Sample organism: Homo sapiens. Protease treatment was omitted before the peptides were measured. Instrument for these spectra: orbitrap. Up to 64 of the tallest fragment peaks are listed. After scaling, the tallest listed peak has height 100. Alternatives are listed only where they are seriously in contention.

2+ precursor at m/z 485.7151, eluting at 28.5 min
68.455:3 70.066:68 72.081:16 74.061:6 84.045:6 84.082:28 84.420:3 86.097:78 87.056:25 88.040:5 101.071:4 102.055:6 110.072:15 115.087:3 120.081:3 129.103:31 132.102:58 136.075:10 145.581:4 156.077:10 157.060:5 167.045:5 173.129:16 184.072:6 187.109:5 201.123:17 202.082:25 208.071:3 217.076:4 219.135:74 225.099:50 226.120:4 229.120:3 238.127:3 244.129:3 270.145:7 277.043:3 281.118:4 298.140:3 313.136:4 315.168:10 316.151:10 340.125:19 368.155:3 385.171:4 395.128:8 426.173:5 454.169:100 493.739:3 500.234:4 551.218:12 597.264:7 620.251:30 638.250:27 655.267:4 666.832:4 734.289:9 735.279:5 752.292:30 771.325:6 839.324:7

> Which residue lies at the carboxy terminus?
Leucine or isoleucine (L/I)

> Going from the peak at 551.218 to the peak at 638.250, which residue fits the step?
The gap is 87.032, which matches serine (S), residue mass 87.032.

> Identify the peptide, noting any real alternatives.
SHDNPSNSL (almost certain)

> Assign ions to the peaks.
70.066 [imm. P] | 86.097 [imm. L/I] | 87.056 [imm. N] | 88.040 [imm. D] | 110.072 [imm. H] | 132.102 [y1] | 184.072 [SN-18 internal] | 201.123 [y2-18] | 202.082 [SN internal] | 219.135 [y2] | 225.099 [b2] | 315.168 [y3-18] | 316.151 [y3-17] | 340.125 [b3] | 426.173 [a4] | 454.169 [b4] | 500.234 [y5-17] | 551.218 [b5] | 620.251 [b6-18] | 638.250 [b6] | 734.289 [b7-18] | 735.279 [b7-17] | 752.292 [b7] | 839.324 [b8]